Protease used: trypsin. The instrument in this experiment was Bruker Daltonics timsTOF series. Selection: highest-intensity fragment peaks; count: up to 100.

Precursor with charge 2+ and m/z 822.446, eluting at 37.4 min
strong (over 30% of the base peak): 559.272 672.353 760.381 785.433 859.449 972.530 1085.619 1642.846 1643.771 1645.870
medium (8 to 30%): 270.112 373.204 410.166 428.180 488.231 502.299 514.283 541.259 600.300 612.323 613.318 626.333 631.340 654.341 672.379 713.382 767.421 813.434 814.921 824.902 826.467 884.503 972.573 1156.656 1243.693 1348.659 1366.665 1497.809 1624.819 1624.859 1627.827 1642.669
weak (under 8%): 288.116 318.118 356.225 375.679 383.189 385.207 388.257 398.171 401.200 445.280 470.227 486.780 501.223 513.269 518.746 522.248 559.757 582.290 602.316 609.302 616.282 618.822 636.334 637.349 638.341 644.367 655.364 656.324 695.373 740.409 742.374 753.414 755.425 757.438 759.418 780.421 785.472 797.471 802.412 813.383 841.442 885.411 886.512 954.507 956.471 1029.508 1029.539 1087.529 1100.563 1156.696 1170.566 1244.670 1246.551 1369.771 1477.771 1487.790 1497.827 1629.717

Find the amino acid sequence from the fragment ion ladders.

A neutral mass of 1642.877 Da follows from the precursor at m/z 822.446 with charge 2+.

y series | from C-terminus | start H2O + H+ (19.018):
y 388.257: +369.239 = a gap, not read here
y 445.280: +57.023 = G
y 502.299: +57.019 = G
y 631.340: +129.041 = E
y 760.381: +129.041 = E
y 859.449: +99.068 = V
y 972.530: +113.081 = L/I
y 1085.619: +113.089 = L/I
y 1156.656: +71.037 = A
y 1243.693: +87.037 = S
From: last y ion; to: whole peptide (MH+); difference: 400.19 = a gap, not read here

Beginning at a proton (1.007), read the b ions from the N-terminus:
b 288.116: +287.109 = possibly T + W
b 401.200: +113.084 = L/I
b 488.231: +87.031 = S
b 559.272: +71.041 = A
b 672.353: +113.081 = L/I
b 785.433: +113.080 = L/I
b 884.503: +99.070 = V
b 1497.809: +613.306 = a gap, not read here
Gap between the last b ion and the whole peptide (MH+, less water): 128.07 = Q

Joining the ladders at b 1497.809 and y 388.257: 241.17 = possibly K + L/I

These singly charged ions give only part of the sequence: [287.109]LSALLVEEGG[241.17]Q. Leu and Ile weigh the same, so both are written L.

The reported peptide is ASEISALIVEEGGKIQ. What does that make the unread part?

287.109: ASE, 287.112 by calculation
241.17: KI, 241.179 by calculation
Whole peptide: calculated 1642.878 Da, measured 1642.877.

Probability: 99%
Fragment assignments: 270.112 = b3-18, 288.116 = b3, 356.225 = GGKI internal, 373.204 = a4, 383.189 = b4-18, 388.257 = y3, 401.200 = b4, 445.280 = y4, 470.227 = b5-18, 486.780 = y9^2+, 488.231 = b5, 502.299 = y5, 541.259 = b6-18, 559.272 = b6, 631.340 = y6, 654.341 = b7-18, 672.353 = b7, 740.409 = b15-18^2+, 742.374 = y7-18, 757.438 = a8, 760.381 = y7, 767.421 = b8-18, 785.433 = b8, 813.434 = p-18^2+, 841.442 = y8-18, 859.449 = y8, 884.503 = b9, 954.507 = y9-18, 972.530 = y9, 1085.619 = y10, 1156.656 = y11, 1243.693 = y12, 1497.809 = b15